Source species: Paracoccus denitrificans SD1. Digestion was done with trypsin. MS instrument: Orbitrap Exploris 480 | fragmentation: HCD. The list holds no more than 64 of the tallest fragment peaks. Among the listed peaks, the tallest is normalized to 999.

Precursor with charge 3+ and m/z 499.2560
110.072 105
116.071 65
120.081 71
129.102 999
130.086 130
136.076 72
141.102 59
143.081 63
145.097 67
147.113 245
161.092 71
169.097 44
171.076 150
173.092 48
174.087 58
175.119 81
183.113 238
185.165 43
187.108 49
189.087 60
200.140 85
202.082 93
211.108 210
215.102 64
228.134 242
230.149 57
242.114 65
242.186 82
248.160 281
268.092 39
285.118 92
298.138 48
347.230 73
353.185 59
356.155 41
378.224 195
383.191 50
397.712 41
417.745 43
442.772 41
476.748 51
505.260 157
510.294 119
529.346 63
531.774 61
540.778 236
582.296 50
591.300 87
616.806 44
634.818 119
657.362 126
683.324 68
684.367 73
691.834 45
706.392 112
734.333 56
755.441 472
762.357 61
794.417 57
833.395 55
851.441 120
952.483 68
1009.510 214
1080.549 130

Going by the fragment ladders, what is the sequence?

The 3+ precursor ion, m/z 499.2560, has neutral mass 1494.746 Da.

With water plus a proton (19.018) as the starting point, the y ladder from the C-terminus reads:
y1 147.113: +128.095 = K
y2 248.160: +101.047 = T
y3 347.230: +99.070 = V
y4 510.294: +163.064 = Y
y5 657.362: +147.068 = F
y6 794.417: +137.055 = H
y7 851.441: +57.024 = G
y8 952.483: +101.042 = T
y9 1009.510: +57.027 = G
y10 1080.549: +71.039 = A
From the final y ion to the whole peptide (MH+): 415.20 = a stretch of undetermined residues

Partial sequence: [gap 415.20]AGTGHFYVTK.

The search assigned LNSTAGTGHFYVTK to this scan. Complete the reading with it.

Gap 415.20 -> LNST (415.207)
Its calculated mass is 1494.747 Da, and the precursor gives 1494.746.

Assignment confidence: 0.99
Ions assigned: 147.113 -> y1, 248.160 -> y2, 347.230 -> y3, 510.294 -> y4, 657.362 -> y5, 794.417 -> y6, 397.712 -> y6^2, 851.441 -> y7, 952.483 -> y8, 476.748 -> y8^2, 1009.510 -> y9, 505.260 -> y9^2, 1080.549 -> y10, 540.778 -> y10^2, 591.300 -> y11^2, 634.818 -> y12^2, 691.834 -> y13^2, 228.134 -> b2, 129.102 -> y1-H2O, 130.086 -> y1-NH3, 230.149 -> y2-H2O, 116.071 -> y2-NH3^2, 531.774 -> y10-H2O^2, 582.296 -> y11-H2O^2, 683.324 -> y13-NH3^2, 211.108 -> b2-NH3, 298.138 -> b3-NH3, 200.140 -> a2, 145.097 -> internal TA-CO, 161.092 -> internal ST-CO, 171.076 -> internal ST-H2O, 173.092 -> internal TA, 174.087 -> internal NS-CO, 189.087 -> internal ST, 202.082 -> internal NS, 110.072 -> imm(H), 120.081 -> imm(F), 136.076 -> imm(Y)